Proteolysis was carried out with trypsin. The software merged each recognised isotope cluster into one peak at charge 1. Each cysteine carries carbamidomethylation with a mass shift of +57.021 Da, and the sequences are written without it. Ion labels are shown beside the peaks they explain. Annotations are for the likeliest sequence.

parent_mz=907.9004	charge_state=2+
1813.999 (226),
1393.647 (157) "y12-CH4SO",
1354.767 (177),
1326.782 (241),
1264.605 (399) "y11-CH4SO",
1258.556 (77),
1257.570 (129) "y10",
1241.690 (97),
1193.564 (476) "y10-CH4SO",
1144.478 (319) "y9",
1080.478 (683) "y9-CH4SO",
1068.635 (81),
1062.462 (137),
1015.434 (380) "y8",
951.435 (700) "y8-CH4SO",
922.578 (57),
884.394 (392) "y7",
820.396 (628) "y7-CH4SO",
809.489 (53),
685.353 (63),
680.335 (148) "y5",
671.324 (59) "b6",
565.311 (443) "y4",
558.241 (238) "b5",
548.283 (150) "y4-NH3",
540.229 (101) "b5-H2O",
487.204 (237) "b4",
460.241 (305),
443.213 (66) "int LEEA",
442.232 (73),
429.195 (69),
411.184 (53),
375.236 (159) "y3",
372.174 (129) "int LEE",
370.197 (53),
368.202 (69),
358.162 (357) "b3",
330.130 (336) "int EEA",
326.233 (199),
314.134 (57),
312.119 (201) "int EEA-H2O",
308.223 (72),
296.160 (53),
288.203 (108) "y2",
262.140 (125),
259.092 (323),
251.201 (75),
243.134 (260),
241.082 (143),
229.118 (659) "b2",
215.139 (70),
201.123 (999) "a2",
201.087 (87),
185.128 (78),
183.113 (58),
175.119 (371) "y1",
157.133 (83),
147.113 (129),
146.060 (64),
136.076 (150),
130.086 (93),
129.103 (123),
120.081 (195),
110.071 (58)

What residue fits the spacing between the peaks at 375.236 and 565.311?
Between the peaks lies a gap of 190.075, matching tryptophan (W) with oxidation to kynurenine, for which the residue mass is 190.074.

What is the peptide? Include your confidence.
DLEEALEMGM[Oxidation]DW[Trp->Kynurenin]SLR 90%